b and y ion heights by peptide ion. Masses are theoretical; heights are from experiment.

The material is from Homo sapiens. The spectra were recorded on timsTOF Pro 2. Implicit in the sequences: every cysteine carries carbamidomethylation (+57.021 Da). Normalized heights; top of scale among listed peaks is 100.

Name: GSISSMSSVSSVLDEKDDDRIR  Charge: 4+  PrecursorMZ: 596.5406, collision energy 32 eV
444.304=68% "y3"
523.765=16% "y8^2+"
559.331=55% "y4"
637.820=57% "y10^2+"
730.871=69% "y12^2+"
774.387=100% "y13^2+"
823.921=40% "y14^2+"
867.437=69% "y15^2+"
910.953=66% "y16^2+"
976.473=53% "y17^2+"

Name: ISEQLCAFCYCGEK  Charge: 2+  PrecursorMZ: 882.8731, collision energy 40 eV
330.166=47% "b3"
333.177=62% "y3"
458.225=100% "b4"
493.208=71% "y4"
571.309=59% "b5"
656.271=52% "y5"
731.339=46% "b6"
802.376=19% "b7"
816.302=57% "y6"
949.445=41% "b8"
963.370=59% "y7"
1034.407=75% "y8"
1194.438=42% "y9"
1272.539=33% "b10"
1307.522=51% "y10"
1651.655=50% "y13"

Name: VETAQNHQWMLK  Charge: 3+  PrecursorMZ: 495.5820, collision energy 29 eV
421.721=100% "y6^2+"
542.771=86% "y8^2+"
577.317=55% "y4"
628.814=93% "y10^2+"
643.305=63% "b6"
693.335=80% "y11^2+"
705.375=55% "y5"
842.434=65% "y6"
956.477=25% "y7"
1084.536=50% "y8"
1094.501=29% "b9"
1225.542=13% "b10"

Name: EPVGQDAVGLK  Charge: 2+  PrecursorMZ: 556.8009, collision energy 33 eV
260.197=54% "y2"
317.218=100% "y3"
416.287=37% "y4"
487.324=39% "y5"
602.351=98% "y6"
730.409=37% "y7"
787.431=90% "y8"
853.405=11% "b9"
886.499=39% "y9"

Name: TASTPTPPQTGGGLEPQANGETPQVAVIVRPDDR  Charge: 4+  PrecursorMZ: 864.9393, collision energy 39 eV
290.146=71% "y2"
559.272=75% "b6"
881.436=66% "b9"
883.463=94% "y16^2+"
918.982=100% "y17^2+"
1031.537=71% "y19^2+"
1039.505=57% "b11"
1153.548=27% "b13"

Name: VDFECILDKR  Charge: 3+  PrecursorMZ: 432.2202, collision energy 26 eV
418.241=64% "y3"
467.245=57% "y7^2+"
531.325=74% "y4"
540.779=100% "y8^2+"
598.292=57% "y9^2+"
644.409=56% "y5"
764.328=24% "b6"
804.440=51% "y6"
933.482=98% "y7"

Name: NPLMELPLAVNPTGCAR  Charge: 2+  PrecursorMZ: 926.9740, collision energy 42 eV
325.187=89% "b3"
456.228=57% "b4"
585.270=100% "b5"
661.309=29% "y6"
698.354=67% "b6"
775.352=23% "y7"
795.407=49% "b7"
874.420=36% "y8"
908.491=73% "b8"
945.457=41% "y9"
1058.541=52% "y10"
1078.597=17% "b10"
1155.594=56% "y11"
1268.678=18% "y12"

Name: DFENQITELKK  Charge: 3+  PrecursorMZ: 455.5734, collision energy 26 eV
388.292=64% "y3"
392.145=100% "b3"
487.287=21% "y8^2+"
506.188=75% "b4"
551.809=19% "y9^2+"
618.382=100% "y5"
731.466=51% "y6"

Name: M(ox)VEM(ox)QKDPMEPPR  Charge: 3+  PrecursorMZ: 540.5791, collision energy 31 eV
247.111=41% "b2"
272.172=81% "y2"
363.684=100% "y6^2+"
369.224=49% "y3"
376.154=35% "b3"
485.245=26% "y8^2+"
498.267=93% "y4"
549.274=43% "y9^2+"
561.735=28% "b9^2+"
622.792=53% "y10^2+"
626.256=32% "b10^2+"
629.308=70% "y5"
687.313=69% "y11^2+"
726.360=88% "y6"
736.847=53% "y12^2+"
841.387=21% "y7"
894.370=51% "b7"
969.482=30% "y8"
1097.541=19% "y9"

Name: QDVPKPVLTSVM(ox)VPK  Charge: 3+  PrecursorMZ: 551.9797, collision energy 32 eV
389.212=76% "y7^2+"
439.261=100% "b8^2+"
490.269=41% "y4"
543.815=58% "y10^2+"
589.338=59% "y5"
656.352=7% "b12^2+"
656.389=75% "y12^2+"
665.362=77% "b6"
676.370=51% "y6"
705.923=60% "y13^2+"
763.437=55% "y14^2+"
764.430=44% "b7"
777.417=96% "y7"
877.514=53% "b8"
890.502=60% "y8"
989.570=45% "y9"
1086.623=42% "y10"

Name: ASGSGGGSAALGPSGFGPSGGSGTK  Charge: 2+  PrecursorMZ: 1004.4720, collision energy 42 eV
392.214=66% "y4"
417.173=53% "b6"
632.263=67% "b9"
690.342=60% "y8"
703.301=92% "b10"
747.363=100% "y9"
816.385=73% "b11"
873.406=65% "b12"
951.453=49% "y11"
1057.491=46% "b14"
1135.538=53% "y13"
1192.559=49% "y14"
1305.643=37% "y15"
1318.602=41% "b17"

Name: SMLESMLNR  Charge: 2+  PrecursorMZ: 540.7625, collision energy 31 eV
332.164=30% "b3"
402.246=42% "y3"
461.206=20% "b4"
533.286=64% "y4"
548.238=23% "b5"
620.318=100% "y5"
749.361=60% "y6"
862.445=66% "y7"

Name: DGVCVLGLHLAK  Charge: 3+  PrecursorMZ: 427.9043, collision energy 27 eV
319.703=78% "y6^2+"
331.234=48% "y3"
468.293=55% "y4"
555.329=28% "y10^2+"
581.377=29% "y5"
638.398=46% "y6"
751.482=100% "y7"
850.551=45% "y8"